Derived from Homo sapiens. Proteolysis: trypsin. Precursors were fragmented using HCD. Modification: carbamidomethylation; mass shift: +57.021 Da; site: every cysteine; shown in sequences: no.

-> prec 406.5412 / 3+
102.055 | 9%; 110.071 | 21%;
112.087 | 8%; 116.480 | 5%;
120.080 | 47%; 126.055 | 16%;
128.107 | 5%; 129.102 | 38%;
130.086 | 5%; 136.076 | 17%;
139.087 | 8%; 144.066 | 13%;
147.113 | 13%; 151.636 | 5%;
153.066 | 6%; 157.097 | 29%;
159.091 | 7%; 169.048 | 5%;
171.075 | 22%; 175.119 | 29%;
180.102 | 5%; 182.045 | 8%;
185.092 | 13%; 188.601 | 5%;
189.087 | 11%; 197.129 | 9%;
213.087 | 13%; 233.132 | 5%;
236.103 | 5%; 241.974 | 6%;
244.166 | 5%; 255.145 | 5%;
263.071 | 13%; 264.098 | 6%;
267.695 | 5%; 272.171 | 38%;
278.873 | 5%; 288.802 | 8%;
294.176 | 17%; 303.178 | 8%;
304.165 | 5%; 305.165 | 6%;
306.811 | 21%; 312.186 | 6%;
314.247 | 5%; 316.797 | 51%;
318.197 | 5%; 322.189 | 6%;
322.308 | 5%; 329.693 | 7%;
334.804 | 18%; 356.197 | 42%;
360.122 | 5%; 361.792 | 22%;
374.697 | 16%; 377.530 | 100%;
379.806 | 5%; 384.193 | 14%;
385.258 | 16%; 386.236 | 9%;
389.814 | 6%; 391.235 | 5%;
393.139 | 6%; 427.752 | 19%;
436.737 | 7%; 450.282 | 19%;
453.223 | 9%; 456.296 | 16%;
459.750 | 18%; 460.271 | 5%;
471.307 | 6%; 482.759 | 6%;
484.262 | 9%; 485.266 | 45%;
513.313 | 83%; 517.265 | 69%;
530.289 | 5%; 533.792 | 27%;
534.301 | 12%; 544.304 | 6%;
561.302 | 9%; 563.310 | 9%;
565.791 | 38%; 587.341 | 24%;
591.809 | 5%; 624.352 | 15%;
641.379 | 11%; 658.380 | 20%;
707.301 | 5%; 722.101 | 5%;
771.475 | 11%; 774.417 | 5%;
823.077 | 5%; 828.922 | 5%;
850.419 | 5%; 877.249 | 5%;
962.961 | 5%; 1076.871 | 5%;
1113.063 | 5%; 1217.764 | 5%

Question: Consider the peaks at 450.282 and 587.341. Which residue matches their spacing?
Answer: The gap is 137.059, which matches histidine (H), residue mass 137.059.

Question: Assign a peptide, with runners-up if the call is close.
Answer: SPDM[Oxidation]LAHFRK (0.99)

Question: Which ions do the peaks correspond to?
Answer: y1 +K 147.113 | y3 +FR 450.282 | y4 +H 587.341 | y4^2 294.176 | y5 +A 658.380 | y5^2 329.693 | y6^2 +L 386.236 | y7^2 +M[Oxidation] 459.750 | y8^2 +D 517.265 | y9^2 +P 565.791 | y9^3 377.530 | b2 +SP 185.092 | y1-H2O 129.102 | y1-NH3 130.086 | y7-CH4SO^2 427.752 | y8-CH4SO^2 485.266 | y9-CH4SO^2 533.792 | a2 157.097 | int. LAH 322.189 | int. PDM[Oxidation] 360.122 | H immonium 110.071 | R-NH3 immonium 112.087 | F immonium 120.080